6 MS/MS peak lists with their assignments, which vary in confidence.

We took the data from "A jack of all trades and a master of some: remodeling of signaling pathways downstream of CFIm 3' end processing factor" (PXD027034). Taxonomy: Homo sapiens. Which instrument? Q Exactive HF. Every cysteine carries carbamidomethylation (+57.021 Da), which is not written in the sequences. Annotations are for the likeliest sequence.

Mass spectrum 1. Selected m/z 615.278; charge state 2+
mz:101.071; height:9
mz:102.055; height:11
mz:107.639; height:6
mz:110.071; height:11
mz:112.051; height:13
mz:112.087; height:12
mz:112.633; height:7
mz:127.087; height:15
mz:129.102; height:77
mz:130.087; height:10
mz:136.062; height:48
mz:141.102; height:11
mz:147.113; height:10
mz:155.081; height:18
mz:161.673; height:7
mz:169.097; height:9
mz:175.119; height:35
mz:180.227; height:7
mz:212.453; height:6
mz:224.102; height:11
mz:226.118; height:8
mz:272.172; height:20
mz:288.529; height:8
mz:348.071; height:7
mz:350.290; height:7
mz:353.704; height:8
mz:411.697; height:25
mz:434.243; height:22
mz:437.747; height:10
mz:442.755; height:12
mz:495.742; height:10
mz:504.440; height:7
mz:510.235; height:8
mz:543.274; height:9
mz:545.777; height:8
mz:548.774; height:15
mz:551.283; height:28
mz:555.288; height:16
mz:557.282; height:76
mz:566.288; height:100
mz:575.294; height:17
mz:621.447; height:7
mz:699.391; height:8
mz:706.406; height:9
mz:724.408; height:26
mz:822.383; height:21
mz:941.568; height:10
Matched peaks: no ion series assigned
Possible identities: not identified

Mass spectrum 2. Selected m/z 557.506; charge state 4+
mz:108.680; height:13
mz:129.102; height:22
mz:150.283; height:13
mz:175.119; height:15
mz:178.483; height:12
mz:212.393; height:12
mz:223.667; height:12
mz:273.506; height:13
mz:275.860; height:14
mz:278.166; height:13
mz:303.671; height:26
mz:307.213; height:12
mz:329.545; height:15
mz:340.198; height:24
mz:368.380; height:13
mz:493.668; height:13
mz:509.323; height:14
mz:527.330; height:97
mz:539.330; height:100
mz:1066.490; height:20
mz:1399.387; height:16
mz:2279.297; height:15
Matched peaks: no ion series assigned
Possible identities: unknown

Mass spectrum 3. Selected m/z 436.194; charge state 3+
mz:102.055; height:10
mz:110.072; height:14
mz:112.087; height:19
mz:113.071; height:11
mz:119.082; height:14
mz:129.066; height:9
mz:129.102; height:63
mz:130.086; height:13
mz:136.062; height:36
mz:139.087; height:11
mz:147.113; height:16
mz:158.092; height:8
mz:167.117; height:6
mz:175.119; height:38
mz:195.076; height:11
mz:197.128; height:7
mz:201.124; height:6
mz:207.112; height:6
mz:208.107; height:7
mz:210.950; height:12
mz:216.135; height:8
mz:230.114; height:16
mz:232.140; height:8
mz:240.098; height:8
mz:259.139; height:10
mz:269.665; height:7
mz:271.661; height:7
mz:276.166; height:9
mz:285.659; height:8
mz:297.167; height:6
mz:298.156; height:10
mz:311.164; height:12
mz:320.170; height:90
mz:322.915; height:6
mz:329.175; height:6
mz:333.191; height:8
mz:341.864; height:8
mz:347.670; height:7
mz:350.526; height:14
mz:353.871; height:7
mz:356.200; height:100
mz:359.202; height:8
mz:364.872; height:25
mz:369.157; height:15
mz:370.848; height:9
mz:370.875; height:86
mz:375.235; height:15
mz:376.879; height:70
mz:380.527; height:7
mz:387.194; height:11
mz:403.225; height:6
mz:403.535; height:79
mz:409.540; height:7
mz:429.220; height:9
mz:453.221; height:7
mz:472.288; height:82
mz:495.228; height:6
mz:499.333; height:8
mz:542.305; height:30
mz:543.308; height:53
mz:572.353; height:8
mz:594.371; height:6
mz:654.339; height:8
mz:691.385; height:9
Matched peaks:
  112.087 immonium R-NH3
  158.092 y1-NH3
  175.119 y1
  259.139 y2-NH3
  276.166 y2
  285.659 b5-H3PO4^2
  369.157 b6-H3PO4^2
  375.235 y3
  380.527 y9^3
  403.535 precursor-H3PO4^3
  472.288 y4
Possible identities:
- S(ph)RSRTS(ph)PVTR [0.50]
- SRS(ph)RTS(ph)PVTR [0.25]
- SRSRT(ph)S(ph)PVTR [0.20]
Protein match: Serine/arginine repetitive matrix protein 2 (SRRM2, Q9UQ35)

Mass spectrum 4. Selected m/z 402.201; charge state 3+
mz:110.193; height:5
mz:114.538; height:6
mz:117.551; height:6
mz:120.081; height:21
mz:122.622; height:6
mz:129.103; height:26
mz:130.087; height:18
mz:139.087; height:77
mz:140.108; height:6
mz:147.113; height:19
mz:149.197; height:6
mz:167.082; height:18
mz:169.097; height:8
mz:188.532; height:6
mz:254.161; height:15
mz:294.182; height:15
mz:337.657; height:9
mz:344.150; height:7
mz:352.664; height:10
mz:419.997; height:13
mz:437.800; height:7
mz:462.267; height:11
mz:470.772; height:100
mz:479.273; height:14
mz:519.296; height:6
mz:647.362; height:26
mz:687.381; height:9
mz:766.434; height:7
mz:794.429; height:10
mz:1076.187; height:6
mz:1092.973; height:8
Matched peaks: no ion series assigned
Possible identities: none found

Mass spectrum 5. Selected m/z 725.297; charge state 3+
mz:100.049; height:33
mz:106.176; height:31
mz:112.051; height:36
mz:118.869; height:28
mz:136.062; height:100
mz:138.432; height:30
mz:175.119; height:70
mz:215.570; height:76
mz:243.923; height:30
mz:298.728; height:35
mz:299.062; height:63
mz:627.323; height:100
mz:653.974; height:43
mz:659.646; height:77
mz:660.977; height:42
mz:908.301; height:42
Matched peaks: no ion series assigned
Possible identities: unidentified

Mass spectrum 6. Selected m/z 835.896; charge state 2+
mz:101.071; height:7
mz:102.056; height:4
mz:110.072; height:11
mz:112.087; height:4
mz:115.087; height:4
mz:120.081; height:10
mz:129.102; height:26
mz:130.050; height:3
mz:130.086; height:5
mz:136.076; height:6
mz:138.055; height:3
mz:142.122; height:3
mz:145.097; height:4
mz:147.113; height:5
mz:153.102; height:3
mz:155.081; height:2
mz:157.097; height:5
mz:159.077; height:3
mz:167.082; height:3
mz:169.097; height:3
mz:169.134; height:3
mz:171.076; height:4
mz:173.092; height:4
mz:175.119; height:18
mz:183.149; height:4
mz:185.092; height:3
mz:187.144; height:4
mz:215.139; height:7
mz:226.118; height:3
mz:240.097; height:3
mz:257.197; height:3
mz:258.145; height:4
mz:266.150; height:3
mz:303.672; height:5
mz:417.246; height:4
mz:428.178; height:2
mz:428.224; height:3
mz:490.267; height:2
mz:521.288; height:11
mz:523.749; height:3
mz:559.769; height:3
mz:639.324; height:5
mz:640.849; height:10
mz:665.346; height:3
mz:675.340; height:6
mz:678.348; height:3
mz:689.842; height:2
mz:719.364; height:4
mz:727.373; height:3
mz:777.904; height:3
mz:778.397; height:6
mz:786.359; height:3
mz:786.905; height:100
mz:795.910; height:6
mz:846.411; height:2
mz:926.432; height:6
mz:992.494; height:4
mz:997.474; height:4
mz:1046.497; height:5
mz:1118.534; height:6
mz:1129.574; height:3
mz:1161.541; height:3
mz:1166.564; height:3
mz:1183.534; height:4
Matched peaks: no ion series assigned
Possible identities: not identified